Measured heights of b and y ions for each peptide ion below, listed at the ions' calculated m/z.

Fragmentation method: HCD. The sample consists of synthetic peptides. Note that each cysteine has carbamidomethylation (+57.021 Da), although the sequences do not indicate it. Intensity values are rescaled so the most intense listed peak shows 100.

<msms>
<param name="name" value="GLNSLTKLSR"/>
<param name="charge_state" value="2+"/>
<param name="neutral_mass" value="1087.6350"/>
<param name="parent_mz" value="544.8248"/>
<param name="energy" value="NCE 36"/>
<peaks>
<Peak Mz="171.113" y="23" assignment="b2"/>
<Peak Mz="175.119" y="17" assignment="y1"/>
<Peak Mz="262.151" y="17" assignment="y2"/>
<Peak Mz="285.156" y="11" assignment="b3"/>
<Peak Mz="302.692" y="4" assignment="y5++"/>
<Peak Mz="359.235" y="6" assignment="y6++"/>
<Peak Mz="372.188" y="12" assignment="b4"/>
<Peak Mz="375.235" y="26" assignment="y3"/>
<Peak Mz="402.751" y="19" assignment="y7++"/>
<Peak Mz="459.772" y="26" assignment="y8++"/>
<Peak Mz="503.330" y="32" assignment="y4"/>
<Peak Mz="516.314" y="5" assignment="y9++"/>
<Peak Mz="604.378" y="100" assignment="y5"/>
<Peak Mz="717.462" y="41" assignment="y6"/>
<Peak Mz="804.494" y="52" assignment="y7"/>
<Peak Mz="918.537" y="55" assignment="y8"/>
</peaks>
</msms>

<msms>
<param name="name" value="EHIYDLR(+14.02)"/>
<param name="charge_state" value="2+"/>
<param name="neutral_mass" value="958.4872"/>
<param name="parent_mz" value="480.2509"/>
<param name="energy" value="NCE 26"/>
<peaks>
<Peak Mz="189.135" y="9" assignment="y1"/>
<Peak Mz="267.109" y="63" assignment="b2"/>
<Peak Mz="302.219" y="100" assignment="y2"/>
<Peak Mz="380.193" y="26" assignment="b3"/>
<Peak Mz="415.730" y="32" assignment="y6++"/>
<Peak Mz="417.246" y="14" assignment="y3"/>
<Peak Mz="543.256" y="1" assignment="b4"/>
<Peak Mz="580.309" y="69" assignment="y4"/>
<Peak Mz="658.283" y="16" assignment="b5"/>
<Peak Mz="693.393" y="86" assignment="y5"/>
</peaks>
</msms>

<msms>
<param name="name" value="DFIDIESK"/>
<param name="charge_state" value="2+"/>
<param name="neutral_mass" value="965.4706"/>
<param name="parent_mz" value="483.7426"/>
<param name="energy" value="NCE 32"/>
<peaks>
<Peak Mz="147.113" y="8" assignment="y1"/>
<Peak Mz="234.145" y="59" assignment="y2"/>
<Peak Mz="263.103" y="49" assignment="b2"/>
<Peak Mz="352.695" y="1" assignment="y6++"/>
<Peak Mz="363.187" y="24" assignment="y3"/>
<Peak Mz="376.187" y="3" assignment="b3"/>
<Peak Mz="476.271" y="36" assignment="y4"/>
<Peak Mz="491.214" y="3" assignment="b4"/>
<Peak Mz="591.298" y="92" assignment="y5"/>
<Peak Mz="704.383" y="100" assignment="y6"/>
<Peak Mz="851.451" y="1" assignment="y7"/>
</peaks>
</msms>

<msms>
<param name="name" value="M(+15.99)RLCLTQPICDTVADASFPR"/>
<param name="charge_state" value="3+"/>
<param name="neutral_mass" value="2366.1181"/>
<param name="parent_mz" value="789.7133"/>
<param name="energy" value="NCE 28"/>
<peaks>
<Peak Mz="272.172" y="13" assignment="y2"/>
<Peak Mz="396.199" y="10" assignment="b6++"/>
<Peak Mz="419.240" y="5" assignment="y3"/>
<Peak Mz="460.228" y="11" assignment="b7++"/>
<Peak Mz="506.272" y="8" assignment="y4"/>
<Peak Mz="508.754" y="11" assignment="b8++"/>
<Peak Mz="565.296" y="3" assignment="b9++"/>
<Peak Mz="577.309" y="19" assignment="y5"/>
<Peak Mz="690.343" y="17" assignment="b5"/>
<Peak Mz="692.336" y="28" assignment="y6"/>
<Peak Mz="724.846" y="31" assignment="y13++"/>
<Peak Mz="753.349" y="10" assignment="b12++"/>
<Peak Mz="763.373" y="77" assignment="y7"/>
<Peak Mz="791.390" y="19" assignment="b6"/>
<Peak Mz="862.442" y="23" assignment="y8"/>
<Peak Mz="919.449" y="100" assignment="b7"/>
<Peak Mz="963.489" y="19" assignment="y9"/>
<Peak Mz="1078.516" y="32" assignment="y10"/>
<Peak Mz="1129.586" y="20" assignment="b9"/>
<Peak Mz="1238.547" y="46" assignment="y11"/>
<Peak Mz="1351.631" y="4" assignment="y12"/>
<Peak Mz="1404.643" y="19" assignment="b11"/>
<Peak Mz="1448.684" y="14" assignment="y13"/>
</peaks>
</msms>

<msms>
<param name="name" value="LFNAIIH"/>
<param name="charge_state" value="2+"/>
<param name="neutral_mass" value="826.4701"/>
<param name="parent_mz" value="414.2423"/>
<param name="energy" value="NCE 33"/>
<peaks>
<Peak Mz="156.077" y="100" assignment="y1"/>
<Peak Mz="261.160" y="10" assignment="b2"/>
<Peak Mz="269.161" y="60" assignment="y2"/>
<Peak Mz="375.203" y="2" assignment="b3"/>
<Peak Mz="382.245" y="10" assignment="y3"/>
<Peak Mz="446.240" y="12" assignment="b4"/>
<Peak Mz="453.282" y="10" assignment="y4"/>
<Peak Mz="559.324" y="2" assignment="b5"/>
<Peak Mz="567.325" y="22" assignment="y5"/>
<Peak Mz="714.393" y="9" assignment="y6"/>
</peaks>
</msms>

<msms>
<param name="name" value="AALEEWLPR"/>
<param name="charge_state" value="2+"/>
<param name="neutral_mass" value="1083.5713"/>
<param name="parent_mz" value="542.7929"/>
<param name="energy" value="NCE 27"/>
<peaks>
<Peak Mz="143.081" y="24" assignment="b2"/>
<Peak Mz="175.119" y="5" assignment="y1"/>
<Peak Mz="256.166" y="30" assignment="b3"/>
<Peak Mz="272.172" y="71" assignment="y2"/>
<Peak Mz="350.692" y="2" assignment="y5++"/>
<Peak Mz="385.208" y="12" assignment="b4"/>
<Peak Mz="385.256" y="32" assignment="y3"/>
<Peak Mz="415.214" y="3" assignment="y6++"/>
<Peak Mz="471.756" y="35" assignment="y7++"/>
<Peak Mz="507.274" y="3" assignment="y8++"/>
<Peak Mz="514.251" y="8" assignment="b5"/>
<Peak Mz="571.335" y="64" assignment="y4"/>
<Peak Mz="700.378" y="100" assignment="y5"/>
<Peak Mz="813.414" y="6" assignment="b7"/>
<Peak Mz="829.420" y="99" assignment="y6"/>
<Peak Mz="942.504" y="37" assignment="y7"/>
<Peak Mz="1013.541" y="3" assignment="y8"/>
</peaks>
</msms>

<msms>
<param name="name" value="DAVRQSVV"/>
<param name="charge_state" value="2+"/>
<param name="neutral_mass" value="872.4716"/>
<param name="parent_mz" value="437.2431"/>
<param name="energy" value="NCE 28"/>
<peaks>
<Peak Mz="118.086" y="48" assignment="y1"/>
<Peak Mz="187.071" y="20" assignment="b2"/>
<Peak Mz="217.155" y="7" assignment="y2"/>
<Peak Mz="285.653" y="4" assignment="b5++"/>
<Peak Mz="286.140" y="2" assignment="b3"/>
<Peak Mz="329.169" y="19" assignment="b6++"/>
<Peak Mz="442.241" y="9" assignment="b4"/>
<Peak Mz="570.299" y="13" assignment="b5"/>
<Peak Mz="588.346" y="17" assignment="y5"/>
<Peak Mz="657.331" y="100" assignment="b6"/>
<Peak Mz="687.415" y="22" assignment="y6"/>
<Peak Mz="756.400" y="83" assignment="b7"/>
</peaks>
</msms>

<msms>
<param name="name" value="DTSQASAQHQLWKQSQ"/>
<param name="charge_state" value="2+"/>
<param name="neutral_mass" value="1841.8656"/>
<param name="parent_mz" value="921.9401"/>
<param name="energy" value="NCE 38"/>
<peaks>
<Peak Mz="147.076" y="60" assignment="y1"/>
<Peak Mz="217.082" y="100" assignment="b2"/>
<Peak Mz="234.108" y="26" assignment="y2"/>
<Peak Mz="362.167" y="19" assignment="y3"/>
<Peak Mz="432.173" y="21" assignment="b4"/>
<Peak Mz="490.262" y="56" assignment="y4"/>
<Peak Mz="503.210" y="35" assignment="b5"/>
<Peak Mz="590.242" y="8" assignment="b6"/>
<Peak Mz="676.341" y="23" assignment="y5"/>
<Peak Mz="805.390" y="7" assignment="b14++"/>
<Peak Mz="926.396" y="35" assignment="b9"/>
<Peak Mz="1054.455" y="48" assignment="b10"/>
<Peak Mz="1167.539" y="17" assignment="b11"/>
</peaks>
</msms>

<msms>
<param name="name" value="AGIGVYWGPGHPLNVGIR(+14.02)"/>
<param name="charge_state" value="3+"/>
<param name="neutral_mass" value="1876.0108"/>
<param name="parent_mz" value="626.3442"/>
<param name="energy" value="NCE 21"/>
<peaks>
<Peak Mz="242.150" y="7" assignment="b3"/>
<Peak Mz="299.171" y="8" assignment="b4"/>
<Peak Mz="391.748" y="3" assignment="y7++"/>
<Peak Mz="398.240" y="17" assignment="b5"/>
<Peak Mz="460.277" y="1" assignment="y8++"/>
<Peak Mz="537.314" y="17" assignment="y10++"/>
<Peak Mz="561.303" y="9" assignment="b6"/>
<Peak Mz="565.825" y="43" assignment="y11++"/>
<Peak Mz="658.865" y="47" assignment="y12++"/>
<Peak Mz="740.396" y="100" assignment="y13++"/>
<Peak Mz="747.382" y="7" assignment="b7"/>
<Peak Mz="782.488" y="4" assignment="y7"/>
<Peak Mz="789.931" y="17" assignment="y14++"/>
<Peak Mz="804.404" y="3" assignment="b8"/>
<Peak Mz="818.441" y="69" assignment="y15++"/>
<Peak Mz="874.983" y="3" assignment="y16++"/>
<Peak Mz="903.494" y="1" assignment="y17++"/>
</peaks>
</msms>

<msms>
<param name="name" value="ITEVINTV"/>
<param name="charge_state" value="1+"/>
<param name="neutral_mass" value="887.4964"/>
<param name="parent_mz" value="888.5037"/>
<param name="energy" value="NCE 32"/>
<peaks>
<Peak Mz="215.139" y="25" assignment="b2"/>
<Peak Mz="219.134" y="10" assignment="y2"/>
<Peak Mz="333.177" y="6" assignment="y3"/>
<Peak Mz="344.182" y="85" assignment="b3"/>
<Peak Mz="443.250" y="100" assignment="b4"/>
<Peak Mz="446.261" y="3" assignment="y4"/>
<Peak Mz="556.334" y="10" assignment="b5"/>
<Peak Mz="670.377" y="4" assignment="b6"/>
<Peak Mz="771.425" y="5" assignment="b7"/>
</peaks>
</msms>

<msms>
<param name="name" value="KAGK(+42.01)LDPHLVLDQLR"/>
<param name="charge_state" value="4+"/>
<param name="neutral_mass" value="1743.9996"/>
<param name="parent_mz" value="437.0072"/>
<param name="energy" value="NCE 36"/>
<peaks>
<Peak Mz="175.119" y="76" assignment="y1"/>
<Peak Mz="200.139" y="6" assignment="b2"/>
<Peak Mz="257.161" y="5" assignment="b3"/>
<Peak Mz="288.203" y="53" assignment="y2"/>
<Peak Mz="416.262" y="63" assignment="y3"/>
<Peak Mz="427.266" y="28" assignment="b4"/>
<Peak Mz="445.248" y="100" assignment="b8++"/>
<Peak Mz="501.790" y="35" assignment="b9++"/>
<Peak Mz="531.289" y="57" assignment="y4"/>
<Peak Mz="540.350" y="7" assignment="b5"/>
<Peak Mz="644.373" y="15" assignment="y5"/>
<Peak Mz="655.377" y="96" assignment="b6"/>
<Peak Mz="743.441" y="17" assignment="y6"/>
<Peak Mz="752.430" y="17" assignment="b7"/>
<Peak Mz="856.525" y="20" assignment="y7"/>
<Peak Mz="889.489" y="8" assignment="b8"/>
</peaks>
</msms>

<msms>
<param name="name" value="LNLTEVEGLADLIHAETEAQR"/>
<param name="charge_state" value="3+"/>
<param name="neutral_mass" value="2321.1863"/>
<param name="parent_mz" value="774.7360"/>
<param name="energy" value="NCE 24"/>
<peaks>
<Peak Mz="175.119" y="2" assignment="y1"/>
<Peak Mz="228.134" y="71" assignment="b2"/>
<Peak Mz="341.218" y="24" assignment="b3"/>
<Peak Mz="374.215" y="3" assignment="y3"/>
<Peak Mz="442.266" y="14" assignment="b4"/>
<Peak Mz="471.225" y="5" assignment="y8++"/>
<Peak Mz="527.767" y="1" assignment="y9++"/>
<Peak Mz="571.309" y="10" assignment="b5"/>
<Peak Mz="584.309" y="4" assignment="y10++"/>
<Peak Mz="604.305" y="2" assignment="y5"/>
<Peak Mz="641.823" y="7" assignment="y11++"/>
<Peak Mz="670.377" y="8" assignment="b6"/>
<Peak Mz="677.341" y="20" assignment="y12++"/>
<Peak Mz="733.348" y="4" assignment="y6"/>
<Peak Mz="733.884" y="8" assignment="y13++"/>
<Peak Mz="762.394" y="64" assignment="y14++"/>
<Peak Mz="799.420" y="5" assignment="b7"/>
<Peak Mz="804.385" y="7" assignment="y7"/>
<Peak Mz="826.916" y="82" assignment="y15++"/>
<Peak Mz="856.441" y="2" assignment="b8"/>
<Peak Mz="876.450" y="75" assignment="y16++"/>
<Peak Mz="940.971" y="68" assignment="y17++"/>
<Peak Mz="969.525" y="1" assignment="b9"/>
<Peak Mz="991.495" y="100" assignment="y18++"/>
<Peak Mz="1048.037" y="52" assignment="y19++"/>
<Peak Mz="1054.528" y="5" assignment="y9"/>
<Peak Mz="1105.058" y="10" assignment="y20++"/>
<Peak Mz="1167.612" y="2" assignment="y10"/>
<Peak Mz="1282.639" y="2" assignment="y11"/>
<Peak Mz="1353.676" y="2" assignment="y12"/>
</peaks>
</msms>

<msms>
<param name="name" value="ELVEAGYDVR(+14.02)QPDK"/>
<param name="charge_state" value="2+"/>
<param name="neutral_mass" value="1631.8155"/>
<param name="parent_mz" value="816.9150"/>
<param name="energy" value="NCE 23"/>
<peaks>
<Peak Mz="147.113" y="14" assignment="y1"/>
<Peak Mz="243.134" y="48" assignment="b2"/>
<Peak Mz="342.202" y="15" assignment="b3"/>
<Peak Mz="359.193" y="15" assignment="y3"/>
<Peak Mz="471.245" y="20" assignment="b4"/>
<Peak Mz="542.282" y="17" assignment="b5"/>
<Peak Mz="581.796" y="44" assignment="y10++"/>
<Peak Mz="646.318" y="59" assignment="y11++"/>
<Peak Mz="657.368" y="21" assignment="y5"/>
<Peak Mz="695.852" y="100" assignment="y12++"/>
<Peak Mz="743.862" y="12" assignment="b13++"/>
<Peak Mz="752.394" y="44" assignment="y13++"/>
<Peak Mz="756.436" y="58" assignment="y6"/>
<Peak Mz="871.463" y="17" assignment="y7"/>
<Peak Mz="877.394" y="22" assignment="b8"/>
<Peak Mz="1034.526" y="17" assignment="y8"/>
<Peak Mz="1091.548" y="84" assignment="y9"/>
<Peak Mz="1146.579" y="13" assignment="b10"/>
<Peak Mz="1162.585" y="66" assignment="y10"/>
<Peak Mz="1274.638" y="45" assignment="b11"/>
<Peak Mz="1291.628" y="49" assignment="y11"/>
<Peak Mz="1486.717" y="21" assignment="b13"/>
</peaks>
</msms>

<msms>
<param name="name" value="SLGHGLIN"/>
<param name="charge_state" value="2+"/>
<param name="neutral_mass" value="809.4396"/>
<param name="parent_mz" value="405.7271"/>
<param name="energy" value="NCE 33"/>
<peaks>
<Peak Mz="133.061" y="100" assignment="y1"/>
<Peak Mz="201.123" y="8" assignment="b2"/>
<Peak Mz="246.145" y="6" assignment="y2"/>
<Peak Mz="258.145" y="2" assignment="b3"/>
<Peak Mz="395.204" y="9" assignment="b4"/>
<Peak Mz="452.225" y="49" assignment="b5"/>
<Peak Mz="565.309" y="66" assignment="b6"/>
<Peak Mz="610.331" y="4" assignment="y6"/>
<Peak Mz="678.393" y="7" assignment="b7"/>
</peaks>
</msms>